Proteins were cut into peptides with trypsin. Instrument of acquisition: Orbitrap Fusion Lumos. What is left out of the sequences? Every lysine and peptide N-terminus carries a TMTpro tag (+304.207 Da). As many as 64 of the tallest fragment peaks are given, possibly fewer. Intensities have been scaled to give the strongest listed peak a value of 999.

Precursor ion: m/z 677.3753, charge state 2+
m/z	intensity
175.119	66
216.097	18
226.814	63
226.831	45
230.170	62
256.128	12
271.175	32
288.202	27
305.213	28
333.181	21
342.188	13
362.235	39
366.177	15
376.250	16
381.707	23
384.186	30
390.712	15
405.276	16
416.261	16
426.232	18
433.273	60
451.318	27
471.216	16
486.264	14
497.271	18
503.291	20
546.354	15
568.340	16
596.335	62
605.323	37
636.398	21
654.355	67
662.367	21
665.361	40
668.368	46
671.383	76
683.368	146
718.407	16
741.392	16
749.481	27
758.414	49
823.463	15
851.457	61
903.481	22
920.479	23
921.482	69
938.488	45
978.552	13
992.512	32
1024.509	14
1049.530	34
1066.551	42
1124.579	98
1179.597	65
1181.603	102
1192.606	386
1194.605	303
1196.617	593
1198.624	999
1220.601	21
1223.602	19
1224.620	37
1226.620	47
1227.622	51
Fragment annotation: y1 = 175.12, int(SPA) = 256.13, y2-17 = 271.18, y2 = 288.20, whole tag = 305.21, b1 = 362.24, int(PASQ) = 384.19, a2 = 405.28, y3 = 416.26, b2 = 433.27, y4-17 = 486.26, int(PASQI) = 497.27, y4 = 503.29, a3 = 568.34, b3 = 596.34, y6-17 = 654.36, b4-18 = 665.36, parent-18^2 = 668.37, y6 = 671.38, b4 = 683.37, y7-17 = 741.39, y7 = 758.41, a6 = 823.46, b6 = 851.46, b7-18 = 920.48, y8 = 921.48, b7 = 938.49, y9 = 992.51, b8-17 = 1049.53, b8 = 1066.55
Top hit: GAYSPASQIR (99%)
Formula: C53[13C]7H97N15[15N]2O18
Error: -0.9 ppm
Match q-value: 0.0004
Precursor neutral mass: 1352.736 Da